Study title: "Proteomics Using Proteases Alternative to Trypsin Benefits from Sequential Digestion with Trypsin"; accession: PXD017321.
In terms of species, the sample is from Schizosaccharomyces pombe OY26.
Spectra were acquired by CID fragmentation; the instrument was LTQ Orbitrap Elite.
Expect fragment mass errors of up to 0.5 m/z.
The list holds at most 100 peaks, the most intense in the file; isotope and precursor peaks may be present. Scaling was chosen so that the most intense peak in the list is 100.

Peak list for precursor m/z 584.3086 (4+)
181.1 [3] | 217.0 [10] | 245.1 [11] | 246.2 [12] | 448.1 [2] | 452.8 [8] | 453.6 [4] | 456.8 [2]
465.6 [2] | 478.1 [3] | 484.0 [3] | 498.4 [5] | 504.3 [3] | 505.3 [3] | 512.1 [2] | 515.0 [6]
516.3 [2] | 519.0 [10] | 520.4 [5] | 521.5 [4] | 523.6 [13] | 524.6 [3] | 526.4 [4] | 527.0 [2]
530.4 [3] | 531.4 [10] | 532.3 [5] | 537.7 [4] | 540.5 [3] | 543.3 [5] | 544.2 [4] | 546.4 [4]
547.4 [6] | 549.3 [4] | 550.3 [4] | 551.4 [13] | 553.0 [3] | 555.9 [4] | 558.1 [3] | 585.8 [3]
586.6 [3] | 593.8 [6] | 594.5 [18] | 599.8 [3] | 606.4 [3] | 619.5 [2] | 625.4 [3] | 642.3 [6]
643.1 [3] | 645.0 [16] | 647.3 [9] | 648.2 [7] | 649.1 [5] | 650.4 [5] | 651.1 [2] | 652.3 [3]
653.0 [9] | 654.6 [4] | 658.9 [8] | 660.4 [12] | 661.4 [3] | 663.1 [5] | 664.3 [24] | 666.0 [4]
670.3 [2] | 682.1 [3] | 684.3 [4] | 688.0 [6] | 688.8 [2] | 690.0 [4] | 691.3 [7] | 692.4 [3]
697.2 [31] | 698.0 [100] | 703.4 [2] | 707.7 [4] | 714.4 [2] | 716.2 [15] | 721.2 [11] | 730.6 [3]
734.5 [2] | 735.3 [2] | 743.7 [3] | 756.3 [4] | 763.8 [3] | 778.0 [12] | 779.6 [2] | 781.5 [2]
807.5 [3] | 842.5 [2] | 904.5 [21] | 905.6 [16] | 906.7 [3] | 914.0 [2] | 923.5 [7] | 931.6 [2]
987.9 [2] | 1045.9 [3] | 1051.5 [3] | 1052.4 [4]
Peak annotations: 246.2 y2; 531.4 y5; 660.4 y6; 904.5 y8; 1051.5 y9; 647.3 y11²⁺; 721.2 y12²⁺; 519.0 y13³⁺; 645.0 y16³⁺; 245.1 b2; 716.2 b12²⁺; 697.2 b18³⁺; 217.0 a2; 532.3 y5 isotope; 661.4 y6 isotope
Candidate: DETGHIKLFNKFPFEGVEVK
ID confidence: firm, 99%
Other candidates: nothing close
Modifications: none; Molecular formula: C109H164N26O31; Monoisotopic mass: 2333.2056 Da; Matched intensity: 27%; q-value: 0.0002; Protein match: Small ribosomal subunit protein uS7B (rps502, Q9P3T6); Protein's organism: Schizosaccharomyces pombe